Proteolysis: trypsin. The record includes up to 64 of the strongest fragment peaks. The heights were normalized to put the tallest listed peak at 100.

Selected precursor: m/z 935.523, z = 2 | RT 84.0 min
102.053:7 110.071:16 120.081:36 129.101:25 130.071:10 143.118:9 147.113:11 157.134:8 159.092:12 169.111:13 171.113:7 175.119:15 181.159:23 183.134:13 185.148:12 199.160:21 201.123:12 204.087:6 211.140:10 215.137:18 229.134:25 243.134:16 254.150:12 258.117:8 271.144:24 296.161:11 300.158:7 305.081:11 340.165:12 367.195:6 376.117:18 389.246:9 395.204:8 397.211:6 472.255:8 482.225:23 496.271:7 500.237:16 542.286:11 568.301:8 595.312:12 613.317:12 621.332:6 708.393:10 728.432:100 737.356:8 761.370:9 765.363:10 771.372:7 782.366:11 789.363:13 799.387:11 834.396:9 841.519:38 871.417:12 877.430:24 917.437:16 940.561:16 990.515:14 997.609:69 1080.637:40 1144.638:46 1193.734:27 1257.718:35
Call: ELAADLLM(ox)GVIPLETIR
Certainty: 0.99
Formula: C83H144N20O26S; Calculated monoisotopic mass: 1869.0281 Da; Explained intensity: 48%; Bonds covered: 9 of 16; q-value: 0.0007; Residues the ladder does not order: E1-L2, A3-D5, G9-V10, P12-E14, T15-I16
Peak identities: y1 at 175.119, y3 at 389.246, y6 at 728.432, y7 at 841.519, y9 at 997.609, y10 at 1144.638, y11 at 1257.718, b2 at 243.134, b5 at 500.237, b6 at 613.317, y10-CH4SO at 1080.637, y11-CH4SO at 1193.734, b3-H2O at 296.161, b4-H2O at 367.195, b5-H2O at 482.225, b6-H2O at 595.312, b7-H2O at 708.393, a1 at 102.053, a2 at 215.137, ADL internal at 300.158